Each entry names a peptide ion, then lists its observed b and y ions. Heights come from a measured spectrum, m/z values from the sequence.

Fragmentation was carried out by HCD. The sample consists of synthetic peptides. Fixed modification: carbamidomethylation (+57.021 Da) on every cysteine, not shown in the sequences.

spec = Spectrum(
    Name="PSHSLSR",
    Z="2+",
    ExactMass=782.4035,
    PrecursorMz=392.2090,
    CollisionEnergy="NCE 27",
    ms2=[(175.1190,15,"y1"),(185.0921,8,"b2"),(262.1510,4,"y2"),(300.1666,100,"y5^2"),(305.1532,3,"b6^2"),(322.1510,3,"b3"),(343.6826,56,"y6^2"),(375.2350,10,"y3"),(462.2671,58,"y4"),(599.3260,38,"y5"),(686.3580,45,"y6")]
)

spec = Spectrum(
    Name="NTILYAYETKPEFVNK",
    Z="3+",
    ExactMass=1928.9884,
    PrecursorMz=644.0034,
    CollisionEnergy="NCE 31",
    ms2=[(147.1128,51,"y1"),(216.0979,65,"b2"),(254.1499,20,"y4^2"),(261.1557,45,"y2"),(329.1819,39,"b3"),(360.2242,8,"y3"),(442.2660,9,"b4"),(481.7689,10,"y8^2"),(507.2926,15,"y4"),(599.3112,12,"b10^2"),(627.8219,46,"y10^2"),(647.8375,11,"b11^2"),(663.3405,64,"y11^2"),(733.3879,80,"y6"),(744.8721,100,"y12^2"),(785.8930,34,"b13^2"),(801.4141,95,"y13^2"),(835.4272,14,"b14^2"),(857.9562,40,"y14^2"),(861.4828,21,"y7"),(962.5306,26,"y8"),(1091.5731,26,"y9"),(1254.6365,17,"y10"),(1325.6736,16,"y11")]
)

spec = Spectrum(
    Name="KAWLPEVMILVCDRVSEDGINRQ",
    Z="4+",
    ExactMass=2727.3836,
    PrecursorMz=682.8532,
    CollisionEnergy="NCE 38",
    ms2=[(147.0764,29,"y1"),(200.1394,2,"b2"),(298.6814,2,"b5^2"),(303.1775,6,"y2"),(363.2027,4,"b6^2"),(386.2187,7,"b3"),(412.7369,2,"b7^2"),(417.2205,12,"y3"),(478.2571,3,"b8^2"),(499.3027,39,"b4"),(530.3045,4,"y4"),(571.3056,3,"b14^3"),(587.3260,86,"y5"),(644.8157,13,"y11^2"),(702.3529,14,"y6"),(724.8310,63,"y12^2"),(774.3652,100,"y13^2"),(824.4665,59,"b7"),(830.9072,96,"y14^2"),(831.3955,83,"y7"),(887.4492,41,"y15^2"),(918.4276,13,"y8"),(952.9695,18,"y16^2"),(955.5070,37,"b8"),(1017.4960,7,"y9"),(1068.5911,14,"b9"),(1156.5925,2,"b20^2")]
)

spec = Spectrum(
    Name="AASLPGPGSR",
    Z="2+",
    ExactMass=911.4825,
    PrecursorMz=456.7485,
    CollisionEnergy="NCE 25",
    ms2=[(143.0815,6,"b2"),(175.1190,1,"y1"),(230.1135,17,"b3"),(237.1270,1,"y5^2"),(262.1510,1,"y2"),(285.6534,23,"y6^2"),(319.1725,1,"y3"),(342.1954,4,"y7^2"),(343.1976,5,"b4"),(385.7114,1,"y8^2"),(416.2252,2,"y4"),(421.2299,1,"y9^2"),(440.2504,1,"b5"),(473.2467,4,"y5"),(497.2718,1,"b6"),(570.2994,100,"y6"),(683.3835,2,"y7"),(770.4155,7,"y8"),(841.4526,1,"y9")]
)

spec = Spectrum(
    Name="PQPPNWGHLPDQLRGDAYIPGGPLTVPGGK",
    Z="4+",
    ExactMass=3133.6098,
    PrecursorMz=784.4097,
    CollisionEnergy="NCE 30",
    ms2=[(147.1128,2,"y1"),(204.1343,4,"y2"),(226.1186,85,"b2"),(261.1557,5,"y3"),(323.1714,1,"b3"),(358.2085,100,"y4"),(384.7343,8,"y8^2"),(413.2451,3,"y9^2"),(457.2769,10,"y5"),(457.7170,15,"b8^2"),(490.2822,91,"y11^2"),(514.2590,9,"b9^2"),(546.8242,3,"y12^2"),(558.3246,10,"y6"),(627.3115,2,"b17^3"),(671.4086,4,"y7"),(681.6659,10,"b18^3"),(719.3606,4,"b19^3"),(720.3464,1,"b6"),(768.4614,10,"y8"),(777.3679,3,"b7"),(789.7258,1,"b22^3"),(825.4828,8,"y9"),(882.5043,15,"y10"),(884.4912,2,"y18^2"),(904.9450,1,"b16^2"),(914.4268,2,"b8"),(938.1558,3,"y27^3"),(940.4636,5,"b17^2"),(948.5205,3,"y19^2"),(970.5068,83,"y28^3"),(979.5571,51,"y11"),(1021.9952,34,"b18^2"),(1027.5109,3,"b9"),(1054.5604,19,"y21^2"),(1078.5372,31,"b19^2"),(1111.1024,3,"y22^2"),(1155.5743,2,"b21^2"),(1179.6318,1,"y23^2"),(1184.0851,5,"b22^2")]
)

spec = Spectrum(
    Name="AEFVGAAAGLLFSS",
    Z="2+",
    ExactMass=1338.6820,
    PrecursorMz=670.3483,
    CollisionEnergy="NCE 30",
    ms2=[(106.0499,23,"y1"),(193.0819,100,"y2"),(201.0870,80,"b2"),(340.1503,21,"y3"),(348.1554,66,"b3"),(447.2238,10,"b4"),(453.2344,8,"y4"),(575.2824,13,"b6"),(646.3195,13,"b7"),(717.3566,15,"b8"),(774.3781,28,"b9"),(887.4622,33,"b10"),(1000.5462,10,"b11")]
)

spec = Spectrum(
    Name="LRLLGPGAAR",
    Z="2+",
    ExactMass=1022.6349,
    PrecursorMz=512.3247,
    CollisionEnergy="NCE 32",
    ms2=[(175.1190,91,"y1"),(236.1373,2,"y5^2"),(246.1561,6,"y2"),(270.1924,35,"b2"),(317.1932,2,"y3"),(354.2318,6,"b7^2"),(374.2146,2,"y4"),(377.7321,3,"y8^2"),(383.2765,9,"b3"),(389.7503,11,"b8^2"),(425.2689,1,"b9^2"),(455.7827,18,"y9^2"),(471.2674,32,"y5"),(496.3606,19,"b4"),(528.2889,93,"y6"),(553.3820,18,"b5"),(641.3729,54,"y7"),(650.4348,1,"b6"),(707.4563,17,"b7"),(754.4570,100,"y8"),(778.4934,35,"b8"),(849.5305,44,"b9")]
)

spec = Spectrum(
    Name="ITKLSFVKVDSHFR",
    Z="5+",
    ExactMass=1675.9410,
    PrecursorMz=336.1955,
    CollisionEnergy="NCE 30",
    ms2=[(175.1190,58,"y1"),(230.1268,35,"y3^2"),(273.6428,48,"y4^2"),(322.1874,77,"y2"),(331.1562,11,"y5^2"),(380.6905,28,"y6^2"),(407.8840,11,"y10^3"),(444.7379,55,"y7^2"),(494.2722,22,"y8^2"),(546.2783,81,"y4"),(567.8063,8,"y9^2"),(611.3224,31,"y10^2"),(661.3052,100,"y5"),(760.3737,94,"y6"),(888.4686,39,"y7"),(987.5370,8,"y8")]
)

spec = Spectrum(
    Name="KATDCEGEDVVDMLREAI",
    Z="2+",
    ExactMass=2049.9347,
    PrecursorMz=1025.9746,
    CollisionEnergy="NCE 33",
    ms2=[(200.1394,20,"b2"),(301.1870,19,"b3"),(416.2140,55,"b4"),(488.2827,21,"y4"),(601.3668,15,"y5"),(705.2872,14,"b6"),(732.4073,100,"y6"),(847.4342,57,"y7"),(860.3875,19,"b15^2"),(891.3513,12,"b8"),(946.5026,46,"y8"),(960.4273,12,"b17^2"),(1006.3782,17,"b9"),(1045.5710,60,"y9"),(1105.4467,16,"b10"),(1160.5980,37,"y10"),(1319.5420,13,"b12"),(1346.6620,60,"y12"),(1475.7046,15,"y13")]
)

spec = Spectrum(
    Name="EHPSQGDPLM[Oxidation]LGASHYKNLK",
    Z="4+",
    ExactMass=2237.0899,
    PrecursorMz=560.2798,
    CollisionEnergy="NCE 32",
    ms2=[(147.1128,70,"y1"),(260.1969,19,"y2"),(267.1088,38,"b2"),(374.2398,7,"y3"),(376.1539,7,"b7^2"),(401.7321,8,"y6^2"),(424.6803,9,"b8^2"),(445.2481,11,"y7^2"),(496.6061,51,"y13^3"),(509.2774,50,"y9^2"),(565.8195,56,"y10^2"),(639.3372,100,"y11^2"),(665.3981,13,"y5"),(695.8792,29,"y12^2"),(744.4056,38,"y13^2"),(751.3005,61,"b7"),(848.3533,8,"b8"),(1017.5476,10,"y9")]
)

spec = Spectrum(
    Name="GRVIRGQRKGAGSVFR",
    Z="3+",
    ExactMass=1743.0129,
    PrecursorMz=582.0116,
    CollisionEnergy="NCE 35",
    ms2=[(175.1190,100,"y1"),(214.1299,17,"b2"),(313.1983,4,"b3"),(411.2350,8,"y8^2"),(462.2859,21,"b8^2"),(489.2856,10,"y9^2"),(526.3334,9,"b9^2"),(553.3149,7,"y10^2"),(565.3093,13,"y5"),(636.3464,9,"y6"),(693.3679,39,"y7"),(711.9236,14,"b14^2"),(716.4182,8,"y13^2"),(765.9524,23,"y14^2"),(785.4579,31,"b15^2"),(821.4628,48,"y8")]
)

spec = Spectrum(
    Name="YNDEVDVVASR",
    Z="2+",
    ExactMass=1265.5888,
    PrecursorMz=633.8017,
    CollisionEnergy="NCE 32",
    ms2=[(175.1190,9,"y1"),(262.1510,10,"y2"),(278.1135,38,"b2"),(333.1881,29,"y3"),(373.2138,1,"y7^2"),(393.1405,29,"b3"),(432.2565,38,"y4"),(522.1830,12,"b4"),(531.3250,44,"y5"),(552.2700,1,"y10^2"),(621.2515,2,"b5"),(646.3519,100,"y6"),(736.2784,2,"b6"),(745.4203,59,"y7"),(835.3469,1,"b7"),(874.4629,27,"y8"),(934.4153,1,"b8"),(989.4898,63,"y9"),(1103.5327,17,"y10")]
)

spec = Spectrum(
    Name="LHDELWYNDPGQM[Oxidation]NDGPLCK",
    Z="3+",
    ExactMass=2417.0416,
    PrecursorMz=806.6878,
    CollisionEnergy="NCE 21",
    ms2=[(147.1128,5,"y1"),(251.1503,3,"b2"),(307.1435,12,"y2"),(366.1772,1,"b3"),(397.6952,1,"b6^2"),(475.7072,4,"y8^2"),(495.2198,3,"b4"),(517.2803,5,"y4"),(536.2484,2,"b8^2"),(539.7365,3,"y9^2"),(574.3018,9,"y5"),(593.7618,7,"b9^2"),(616.7736,100,"y11^2"),(642.2882,4,"b10^2"),(670.7990,2,"b11^2"),(674.2870,15,"y12^2"),(689.3287,5,"y6"),(731.3085,9,"y13^2"),(734.8282,6,"b12^2"),(794.3832,26,"b6"),(803.3716,9,"y7"),(808.3459,7,"b13^2"),(812.8401,15,"y14^2"),(905.8798,4,"y15^2"),(922.8809,3,"b15^2"),(950.4070,9,"y8"),(951.3916,6,"b16^2"),(957.4465,11,"b7"),(1056.4600,5,"b18^2"),(1071.4894,9,"b8"),(1078.4656,2,"y9"),(1135.4871,4,"y10"),(1136.4753,6,"b19^2"),(1186.5164,33,"b9"),(1232.5398,14,"y11"),(1340.5906,2,"b11"),(1347.5668,2,"y12"),(1468.6492,1,"b12")]
)